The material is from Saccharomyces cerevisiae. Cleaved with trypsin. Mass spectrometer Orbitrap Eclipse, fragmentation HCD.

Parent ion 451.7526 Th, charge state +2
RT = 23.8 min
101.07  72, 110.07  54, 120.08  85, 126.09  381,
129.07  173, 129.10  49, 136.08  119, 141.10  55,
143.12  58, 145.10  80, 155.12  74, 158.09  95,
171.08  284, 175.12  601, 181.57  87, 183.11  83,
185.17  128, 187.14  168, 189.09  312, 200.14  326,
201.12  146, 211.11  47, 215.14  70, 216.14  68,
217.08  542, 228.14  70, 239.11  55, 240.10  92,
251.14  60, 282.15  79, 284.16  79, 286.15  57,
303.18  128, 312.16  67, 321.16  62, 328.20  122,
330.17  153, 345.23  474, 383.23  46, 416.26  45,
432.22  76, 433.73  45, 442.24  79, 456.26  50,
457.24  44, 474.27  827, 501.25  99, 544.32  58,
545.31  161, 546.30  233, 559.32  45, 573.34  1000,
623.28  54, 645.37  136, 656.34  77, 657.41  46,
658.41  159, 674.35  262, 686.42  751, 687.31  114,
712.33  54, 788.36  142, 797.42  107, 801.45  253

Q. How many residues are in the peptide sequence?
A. Residues: 7.

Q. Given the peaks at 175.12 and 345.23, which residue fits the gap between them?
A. The gap amounts to 170.11; the matching residue is lysine (K) with acetylation at residue mass 170.11.

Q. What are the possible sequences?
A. TDLVEK[Acetyl]R
Certainty: firm, 99%

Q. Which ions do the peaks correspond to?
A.
126.09: imm(K(ac)-NH3)
143.12: imm(K(ac))
158.09: y1-NH3
175.12: y1
189.09: a2
217.08: b2
312.16: b3-H2O
328.20: y2-NH3
330.17: b3
345.23: y2
456.26: y3-H2O
457.24: y3-NH3
474.27: y3
573.34: y4
686.42: y5
801.45: y6

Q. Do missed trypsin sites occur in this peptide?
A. No missed cleavages.

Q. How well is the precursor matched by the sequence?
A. Compared with the calculated m/z (451.7507), the error amounts to +4.2 ppm.